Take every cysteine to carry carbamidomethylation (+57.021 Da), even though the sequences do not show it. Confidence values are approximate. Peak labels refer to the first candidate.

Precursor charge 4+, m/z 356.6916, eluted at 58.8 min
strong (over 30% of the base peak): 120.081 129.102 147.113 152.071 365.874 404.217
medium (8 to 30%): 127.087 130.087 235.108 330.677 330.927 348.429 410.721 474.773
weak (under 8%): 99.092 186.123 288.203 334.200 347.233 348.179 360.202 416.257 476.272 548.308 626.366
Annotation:
147.113 y1 +K
347.233 y3 +SL
476.272 y4 +E
360.202 y6 2+ +DK
410.721 y7 2+ +T
474.773 y8 2+ +K
548.308 y9 2+ +F
365.874 y9 3+
404.217 y10 3+ +D
129.102 y1-H2O
130.087 y1-NH3
186.123 a2
120.081 imm(F)
Putative peptide: NVDFKTDKESLK
Conf.: 0.99
Molecular formula: C62H102N16O22; Calculated mass: 1422.7355 Da; Mass error: +1.3 ppm; Source protein: L-arginine ABC transporter-periplasmic binding subunit (artJ, Q88R52); Protein positions: 120-131; Protein's organism: Pseudomonas putida; Measured neutral mass: 1422.737 Da

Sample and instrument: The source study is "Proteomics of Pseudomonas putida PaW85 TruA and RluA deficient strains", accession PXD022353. The sample was prepared from Pseudomonas putida KT2440. Recorded for this sample: strain: PaW85 (KT2440 isogenic); material: whole cells; genotype: truA deletion; medium: M9 glucose + casamino acids; time: mid-log phase. The proteins had been digested by trypsin. Which instrument? LTQ Orbitrap XL.